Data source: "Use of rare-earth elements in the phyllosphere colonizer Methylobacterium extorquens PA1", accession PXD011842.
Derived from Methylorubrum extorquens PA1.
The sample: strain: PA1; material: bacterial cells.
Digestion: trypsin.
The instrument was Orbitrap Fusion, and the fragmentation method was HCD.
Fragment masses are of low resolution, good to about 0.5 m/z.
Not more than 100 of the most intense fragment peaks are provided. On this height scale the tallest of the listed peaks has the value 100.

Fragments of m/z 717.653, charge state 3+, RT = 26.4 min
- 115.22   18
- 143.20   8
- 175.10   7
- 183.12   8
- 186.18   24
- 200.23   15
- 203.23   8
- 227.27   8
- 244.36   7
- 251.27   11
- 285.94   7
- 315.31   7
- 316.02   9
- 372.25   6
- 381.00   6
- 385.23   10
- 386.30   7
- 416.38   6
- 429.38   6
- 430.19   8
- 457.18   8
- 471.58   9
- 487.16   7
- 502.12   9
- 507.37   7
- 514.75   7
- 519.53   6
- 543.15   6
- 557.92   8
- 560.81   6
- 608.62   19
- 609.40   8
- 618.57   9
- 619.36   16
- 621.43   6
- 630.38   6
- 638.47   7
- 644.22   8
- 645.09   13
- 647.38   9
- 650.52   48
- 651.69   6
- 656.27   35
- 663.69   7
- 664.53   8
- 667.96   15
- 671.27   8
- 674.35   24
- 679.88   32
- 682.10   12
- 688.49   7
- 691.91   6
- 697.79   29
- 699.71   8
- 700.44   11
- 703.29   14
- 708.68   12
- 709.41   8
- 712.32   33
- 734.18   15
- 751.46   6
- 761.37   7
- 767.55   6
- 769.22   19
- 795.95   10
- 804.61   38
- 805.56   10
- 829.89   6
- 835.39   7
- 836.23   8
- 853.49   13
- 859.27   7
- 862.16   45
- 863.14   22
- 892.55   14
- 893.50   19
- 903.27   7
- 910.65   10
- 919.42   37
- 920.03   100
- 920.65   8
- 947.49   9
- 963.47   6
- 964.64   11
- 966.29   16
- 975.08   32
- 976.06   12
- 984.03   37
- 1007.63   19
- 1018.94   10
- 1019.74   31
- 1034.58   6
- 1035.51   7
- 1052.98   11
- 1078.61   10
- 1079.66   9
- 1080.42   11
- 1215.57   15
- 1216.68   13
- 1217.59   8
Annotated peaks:
b1	115.22
y1	175.10
b2	186.18
y3-H2O	315.31
y4-H2O	416.38
b4	429.38
y12²⁺	608.62
y6	619.36
b12²⁺	630.38
y19³⁺	656.27
y20³⁺	679.88
y15²⁺	769.22
y16²⁺	804.61
y8	835.39
y17²⁺	862.16
y9	892.55
y18²⁺	919.42
y10	1007.63
y20²⁺	1018.94
y11	1078.61
y12	1215.57
y12 M+1	1216.68
Ranked matches: {"[+43.0058]-AAQDDAAHLHADGSEGQTASR": "fairly high"}
Chemical formula: C84H131N31O36 | Monoisotopic mass: 2149.9373 Da | Explained intensity: 29% | Cleavages seen: 13 of 20 | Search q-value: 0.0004 | Precursor neutral mass: 2149.937 Da | Residues whose order the peaks leave open: A7-L9, S14-E15, G16-S20